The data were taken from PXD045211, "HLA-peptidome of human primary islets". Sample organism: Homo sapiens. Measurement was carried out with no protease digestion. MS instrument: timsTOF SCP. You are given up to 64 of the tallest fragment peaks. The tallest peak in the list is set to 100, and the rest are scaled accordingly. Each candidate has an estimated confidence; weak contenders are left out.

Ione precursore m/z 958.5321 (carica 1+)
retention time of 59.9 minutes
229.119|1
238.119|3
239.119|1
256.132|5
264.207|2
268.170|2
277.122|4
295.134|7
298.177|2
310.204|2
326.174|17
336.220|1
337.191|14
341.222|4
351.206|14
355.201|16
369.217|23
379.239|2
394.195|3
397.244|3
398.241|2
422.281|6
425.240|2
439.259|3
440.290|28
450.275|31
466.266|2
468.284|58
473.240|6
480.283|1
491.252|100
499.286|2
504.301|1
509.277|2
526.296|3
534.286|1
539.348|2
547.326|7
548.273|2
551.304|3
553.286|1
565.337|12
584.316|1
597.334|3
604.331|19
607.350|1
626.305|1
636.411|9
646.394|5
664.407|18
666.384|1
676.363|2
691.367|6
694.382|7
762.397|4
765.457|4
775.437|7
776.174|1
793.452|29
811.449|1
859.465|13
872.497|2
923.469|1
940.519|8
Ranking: {"VPASLPVEF": "99%"}
PTMs: none; Elemental formula: C46H71N9O13; Calculated monoisotopic mass: 957.5171 Da; Precursor error: +8.0 ppm; Protein's organism: Homo sapiens; Measured neutral mass: 957.525 Da; Stretches of unproven order: none
Explained peaks:
229.119|1 int VE
238.119|3 int PAS-H2O
239.119|1 n/a
256.132|5 int PAS
264.207|2 n/a
268.170|2 b3
277.122|4 y2-H2O
295.134|7 y2
298.177|2 int SLP
310.204|2 n/a
326.174|17 int PVE
336.220|1 n/a
337.191|14 b4-H2O
341.222|4 n/a
351.206|14 n/a
355.201|16 b4
369.217|23 int PASL
379.239|2 n/a
394.195|3 y3
397.244|3 int SLPV
398.241|2 int SLPV iso1
422.281|6 n/a
425.240|2 n/a
439.259|3 int LPVE
440.290|28 a5
450.275|31 b5-H2O
466.266|2 int PASLP
468.284|58 b5
473.240|6 y4-H2O
480.283|1 n/a
491.252|100 y4
499.286|2 n/a
504.301|1 n/a
509.277|2 n/a
526.296|3 n/a
534.286|1 n/a
539.348|2 n/a
547.326|7 b6-H2O
548.273|2 n/a
551.304|3 n/a
553.286|1 n/a
565.337|12 b6
584.316|1 n/a
597.334|3 n/a
604.331|19 y5
607.350|1 n/a
626.305|1 n/a
636.411|9 a7
646.394|5 b7-H2O
664.407|18 b7
666.384|1 n/a
676.363|2 n/a
691.367|6 y6
694.382|7 n/a
762.397|4 y7
765.457|4 a8
775.437|7 b8-H2O
776.174|1 n/a
793.452|29 b8
811.449|1 n/a
859.465|13 y8
872.497|2 n/a
923.469|1 n/a
940.519|8 p-H2O